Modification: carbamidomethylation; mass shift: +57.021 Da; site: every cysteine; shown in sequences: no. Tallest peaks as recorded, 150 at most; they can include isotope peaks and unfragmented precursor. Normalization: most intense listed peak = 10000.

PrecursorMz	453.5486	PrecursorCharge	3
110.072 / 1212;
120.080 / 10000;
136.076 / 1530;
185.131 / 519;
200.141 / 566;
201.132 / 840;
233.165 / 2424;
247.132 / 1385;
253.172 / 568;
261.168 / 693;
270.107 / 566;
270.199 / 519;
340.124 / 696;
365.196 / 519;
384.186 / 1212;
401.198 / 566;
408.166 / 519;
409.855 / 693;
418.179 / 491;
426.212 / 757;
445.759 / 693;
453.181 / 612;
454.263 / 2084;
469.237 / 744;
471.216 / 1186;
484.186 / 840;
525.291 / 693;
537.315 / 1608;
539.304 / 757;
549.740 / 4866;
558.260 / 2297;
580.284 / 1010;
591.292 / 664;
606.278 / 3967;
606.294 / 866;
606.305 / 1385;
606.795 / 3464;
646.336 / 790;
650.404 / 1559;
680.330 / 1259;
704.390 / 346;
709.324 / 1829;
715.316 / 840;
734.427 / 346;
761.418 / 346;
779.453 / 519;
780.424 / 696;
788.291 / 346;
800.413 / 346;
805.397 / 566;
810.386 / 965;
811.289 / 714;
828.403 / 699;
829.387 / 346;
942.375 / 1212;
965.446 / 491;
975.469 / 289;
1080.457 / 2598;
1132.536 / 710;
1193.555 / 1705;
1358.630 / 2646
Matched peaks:
- 247.132: y2
- 384.186: y3
- 471.216: y4
- 558.260: y5
- 788.291: y7
- 942.375: y9
- 549.740: y10++
- 606.278: y11++
- 401.198: b7++
- 975.469: b9
- 1080.457: y10-H2O
- 1193.555: y11-H2O
- 233.165: a2
- 1358.630: precursor
- 270.107: internal-PGD
- 340.124: internal-SHD
- 110.072: immonium H
- 120.080: immonium F
Peptide call: FLRPGDDSSHDL (confident, 99%)
Chemical formula: C58H87N17O21; Theoretical neutral mass: 1357.6262 Da; Explained intensity: 51%; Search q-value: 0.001; Cleavage: one end was not made by the enzyme

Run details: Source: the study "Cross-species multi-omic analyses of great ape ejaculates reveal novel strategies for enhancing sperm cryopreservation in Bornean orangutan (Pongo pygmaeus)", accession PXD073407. Organisms in this study: Pan troglodytes and Pongo pygmaeus. Sample details: material: seminal plasma. The digesting enzyme was trypsin. Spectra were acquired on Orbitrap Fusion.